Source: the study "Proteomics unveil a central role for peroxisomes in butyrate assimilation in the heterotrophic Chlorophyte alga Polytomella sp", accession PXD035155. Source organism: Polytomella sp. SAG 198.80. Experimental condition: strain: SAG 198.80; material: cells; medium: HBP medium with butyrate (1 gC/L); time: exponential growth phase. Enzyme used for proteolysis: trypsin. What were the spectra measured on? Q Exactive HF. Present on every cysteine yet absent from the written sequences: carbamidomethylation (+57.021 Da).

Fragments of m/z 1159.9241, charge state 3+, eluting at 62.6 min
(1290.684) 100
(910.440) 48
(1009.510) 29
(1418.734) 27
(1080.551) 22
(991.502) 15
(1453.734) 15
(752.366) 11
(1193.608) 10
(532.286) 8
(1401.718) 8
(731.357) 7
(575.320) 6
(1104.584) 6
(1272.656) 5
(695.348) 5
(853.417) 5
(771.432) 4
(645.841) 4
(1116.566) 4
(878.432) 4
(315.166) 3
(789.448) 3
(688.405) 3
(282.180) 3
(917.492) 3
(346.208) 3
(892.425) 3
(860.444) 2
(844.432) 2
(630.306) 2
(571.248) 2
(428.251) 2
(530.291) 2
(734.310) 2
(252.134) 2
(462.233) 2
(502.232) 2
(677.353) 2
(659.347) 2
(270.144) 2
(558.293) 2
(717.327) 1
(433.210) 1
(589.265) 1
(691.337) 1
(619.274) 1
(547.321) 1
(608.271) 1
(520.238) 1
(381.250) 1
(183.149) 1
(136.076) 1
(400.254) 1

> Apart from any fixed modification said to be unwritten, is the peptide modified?
Nope.

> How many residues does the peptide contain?
32 residues long.

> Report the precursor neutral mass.
3476.750 Da, which is the difference m/z − 1.00728 multiplied by 3.

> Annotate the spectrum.
1290.684,y12
910.440,y8
1009.510,y9
1418.734,b13
1080.551,y10
991.502,b9
1453.734,y13
752.366,y6
1193.608,y11
532.286,y4
1401.718,b13-NH3
575.320,b5
1104.584,b10
1272.656,y12-H2O
695.348,y5
853.417,y7
771.432,b7-H2O
645.841,y12^2
315.166,b3
789.448,b7
688.405,b6
282.180,internal LPA
346.208,y3
892.425,y8-H2O
428.251,b4
252.134,internal PAT-H2O
462.233,internal SNIF
270.144,internal PAT
558.293,b5-NH3
547.321,a5
520.238,internal PATYS
381.250,internal PLAV
136.076,immonium Y
400.254,a4

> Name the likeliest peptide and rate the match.
  LSNIFLTSDISNLPATYSSYPLAVGTGYWAQK: 99%

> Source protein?
Attractin/MKLN-like beta-propeller domain-containing protein (PPAR00522_LOCUS9740, A0A7S0UVS6, Polytomella parva), residues 73 to 104.

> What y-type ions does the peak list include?
y3, y4, y5, y6, y7, y8, y9, y10, y11, y12 and y13.